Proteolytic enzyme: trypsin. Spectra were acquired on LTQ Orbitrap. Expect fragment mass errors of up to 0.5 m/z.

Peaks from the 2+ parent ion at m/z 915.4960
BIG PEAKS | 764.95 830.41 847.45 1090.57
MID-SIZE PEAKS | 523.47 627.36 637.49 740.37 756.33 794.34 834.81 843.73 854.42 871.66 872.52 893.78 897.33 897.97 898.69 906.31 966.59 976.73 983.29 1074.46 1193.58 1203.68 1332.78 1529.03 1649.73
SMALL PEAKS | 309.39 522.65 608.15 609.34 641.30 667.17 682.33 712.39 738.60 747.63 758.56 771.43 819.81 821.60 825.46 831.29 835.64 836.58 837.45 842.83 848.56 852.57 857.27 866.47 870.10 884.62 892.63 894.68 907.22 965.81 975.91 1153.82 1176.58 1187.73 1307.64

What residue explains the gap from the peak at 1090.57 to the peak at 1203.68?
Gap of 113.11 observed, consistent with residue mass 113.08 for leucine or isoleucine (L/I).

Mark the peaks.
y(2) at 309.39, y(4) at 523.47, y(5) at 637.49, y(7) at 847.45, y(8) at 976.73, y(9) at 1090.57, y(10) at 1203.68, y(11) at 1332.78, y(13) at 1529.03, y(13)²⁺ at 764.95, y(14)²⁺ at 830.41, b(6) at 627.36, b(7) at 740.37, b(8) at 854.42, b(9) at 983.29, b(11) at 1193.58, b(12) at 1307.64, b(15) at 1649.73, b(8)-NH3 at 837.45, b(9)-NH3 at 966.59, b(11)-NH3 at 1176.58, a(7) at 712.39, precursor-H2O²⁺ at 906.31, y(7) iso1 at 848.56

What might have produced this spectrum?
VAMPVELNEPLNTLQR(+6.02) (prob. 99%)

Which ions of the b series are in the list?
b6, b7, b8, b9, b11, b12 and b15.

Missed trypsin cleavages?
It has none.

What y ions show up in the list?
y2, y4, y5, y7, y8, y9, y10, y11, y13 and y14.

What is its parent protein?
Oxysterol-binding protein-related protein 3 (Osbpl3, Q9DBS9), residues 511 to 526; number of other genes with the same peptide: 1.